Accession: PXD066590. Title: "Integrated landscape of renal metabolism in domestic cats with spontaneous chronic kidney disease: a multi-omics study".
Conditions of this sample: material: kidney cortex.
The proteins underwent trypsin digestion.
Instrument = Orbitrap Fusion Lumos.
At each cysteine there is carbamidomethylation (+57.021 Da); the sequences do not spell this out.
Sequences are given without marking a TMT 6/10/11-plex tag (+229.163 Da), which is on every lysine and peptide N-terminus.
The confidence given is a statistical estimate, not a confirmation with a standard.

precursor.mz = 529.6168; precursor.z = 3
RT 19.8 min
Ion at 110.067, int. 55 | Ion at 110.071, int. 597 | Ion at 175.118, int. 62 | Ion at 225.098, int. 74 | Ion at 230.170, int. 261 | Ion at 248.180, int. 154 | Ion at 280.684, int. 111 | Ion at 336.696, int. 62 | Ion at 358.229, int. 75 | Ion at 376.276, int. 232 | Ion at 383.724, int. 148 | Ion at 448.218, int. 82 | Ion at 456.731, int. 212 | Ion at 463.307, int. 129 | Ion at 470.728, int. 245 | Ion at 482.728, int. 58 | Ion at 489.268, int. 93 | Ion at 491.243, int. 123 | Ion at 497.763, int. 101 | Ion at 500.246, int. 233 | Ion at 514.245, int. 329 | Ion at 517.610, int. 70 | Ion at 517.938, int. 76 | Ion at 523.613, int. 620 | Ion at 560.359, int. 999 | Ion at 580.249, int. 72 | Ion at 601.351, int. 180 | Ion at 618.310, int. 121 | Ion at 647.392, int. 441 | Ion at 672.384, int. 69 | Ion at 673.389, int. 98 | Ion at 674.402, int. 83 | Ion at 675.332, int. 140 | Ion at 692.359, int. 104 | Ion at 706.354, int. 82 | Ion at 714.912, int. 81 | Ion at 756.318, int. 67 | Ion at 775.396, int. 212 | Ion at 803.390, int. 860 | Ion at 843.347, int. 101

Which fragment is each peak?
110.071 is imm H, 225.098 is internal-HS, 230.170 is tag ion, 280.684 is y3++, 358.229 is b1, 376.276 is y1, 383.724 is y5-H2O++, 463.307 is y2, 470.728 is b6++, 489.268 is b2, 514.245 is b7++, 523.613 is prec-H2O+++, 560.359 is y3, 618.310 is b3, 647.392 is y4, 675.332 is b4, 775.396 is a5, 803.390 is b5

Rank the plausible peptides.
QMEGQHSPSK - very strong, 99%

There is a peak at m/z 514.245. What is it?
It is b7++ at m/z 514.245: the first 7 residues (QMEGQHS), charge 2+.

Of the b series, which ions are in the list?
b1, b2, b3, b4, b5, b6 and b7.

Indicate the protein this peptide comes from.
Calpastatin (CAST, A0ABI7WUM1), residues 97 to 106.